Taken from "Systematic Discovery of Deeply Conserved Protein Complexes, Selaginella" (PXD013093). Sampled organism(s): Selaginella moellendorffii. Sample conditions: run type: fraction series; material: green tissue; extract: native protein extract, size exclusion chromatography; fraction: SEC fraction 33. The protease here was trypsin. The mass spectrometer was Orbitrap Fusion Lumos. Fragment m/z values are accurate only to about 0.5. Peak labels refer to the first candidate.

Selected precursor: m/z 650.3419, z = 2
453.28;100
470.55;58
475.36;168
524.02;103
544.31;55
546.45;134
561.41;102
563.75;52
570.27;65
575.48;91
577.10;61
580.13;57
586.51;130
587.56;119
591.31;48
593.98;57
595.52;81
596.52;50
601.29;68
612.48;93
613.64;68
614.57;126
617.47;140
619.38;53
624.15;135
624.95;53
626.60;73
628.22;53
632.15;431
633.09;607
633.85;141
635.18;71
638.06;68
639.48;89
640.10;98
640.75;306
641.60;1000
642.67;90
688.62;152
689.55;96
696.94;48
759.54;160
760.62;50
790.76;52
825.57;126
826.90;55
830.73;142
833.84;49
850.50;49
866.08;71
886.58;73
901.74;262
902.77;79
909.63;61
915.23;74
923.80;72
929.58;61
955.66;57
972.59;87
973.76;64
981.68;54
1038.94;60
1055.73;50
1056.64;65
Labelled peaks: b6-NH3 (453.28), y5 (475.36), y6 (546.45), y15++ (586.51), b8 (612.48), y7 (617.47), prec-H2O++ (641.60), y8 (688.62), y9 (759.54), y9 13C (760.62), b11 (825.57), y10 (830.73), y11 (901.74), y11 13C (902.77), y12-NH3 (955.66), y12 (972.59), y12 13C (973.76), b13 (981.68)
Ranking: {"QGAAAAAAAAAGVGSR": "99%"}
Chemical formula: C52H90N20O19 | Mass error: +0.1 ppm | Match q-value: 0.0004 | Protein match: Ferredoxin thioredoxin reductase alpha chain domain-containing protein (SELMODRAFT_170523, D8RDQ2) | Protein positions: 70-85 | Measured neutral mass: 1298.669 Da | Residues the ladder does not order: G2-A4, G12-V13, G14-R16